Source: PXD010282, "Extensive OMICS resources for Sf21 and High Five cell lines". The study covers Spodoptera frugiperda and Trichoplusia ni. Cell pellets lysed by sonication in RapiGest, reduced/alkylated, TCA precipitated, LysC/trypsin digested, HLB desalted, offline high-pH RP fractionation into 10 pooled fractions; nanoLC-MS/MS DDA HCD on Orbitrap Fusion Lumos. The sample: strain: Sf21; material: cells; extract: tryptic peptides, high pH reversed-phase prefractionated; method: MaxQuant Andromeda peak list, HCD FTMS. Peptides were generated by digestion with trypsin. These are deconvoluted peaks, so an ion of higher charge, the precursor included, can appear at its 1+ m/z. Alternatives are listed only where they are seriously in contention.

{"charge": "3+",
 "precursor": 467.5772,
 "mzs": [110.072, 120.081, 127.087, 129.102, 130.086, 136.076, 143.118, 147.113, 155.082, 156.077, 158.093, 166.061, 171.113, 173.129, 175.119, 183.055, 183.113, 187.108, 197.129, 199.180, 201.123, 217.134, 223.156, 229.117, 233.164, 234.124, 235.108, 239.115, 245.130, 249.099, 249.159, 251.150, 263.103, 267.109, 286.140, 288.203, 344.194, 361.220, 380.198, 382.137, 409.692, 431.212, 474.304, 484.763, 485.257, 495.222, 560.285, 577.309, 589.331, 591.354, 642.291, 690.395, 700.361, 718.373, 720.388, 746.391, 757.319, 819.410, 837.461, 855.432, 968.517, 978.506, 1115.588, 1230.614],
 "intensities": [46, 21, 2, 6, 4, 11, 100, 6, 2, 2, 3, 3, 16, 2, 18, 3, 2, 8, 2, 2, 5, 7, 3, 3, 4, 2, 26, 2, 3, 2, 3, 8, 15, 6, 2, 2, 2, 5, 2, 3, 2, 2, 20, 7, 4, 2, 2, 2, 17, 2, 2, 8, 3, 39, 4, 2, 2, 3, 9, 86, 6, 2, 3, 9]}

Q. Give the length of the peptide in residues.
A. It has 12 residues.

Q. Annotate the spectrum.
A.
175.119 y1
361.220 y3
474.304 y4
589.331 y5
718.373 y6
855.432 y7
968.517 y8
484.763 y8++
1115.588 y9
1230.614 y10
171.113 b2
286.140 b3
158.093 y1-NH3
344.194 y3-NH3
700.361 y6-H2O
143.118 a2
173.129 internal LS-CO
183.113 internal LS-H2O
187.108 internal SV
201.123 internal LS
223.156 internal LH-CO
229.117 internal LD
235.108 internal DF-CO
239.115 internal HE-CO
249.099 internal HE-H2O
251.150 internal LH
263.103 internal DF
267.109 internal HE
382.137 internal HED
495.222 internal LHED
110.072 imm H
120.081 imm F

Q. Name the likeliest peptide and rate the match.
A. GLDFLHEDLSVR
ID confidence: 99%

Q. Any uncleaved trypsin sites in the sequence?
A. No.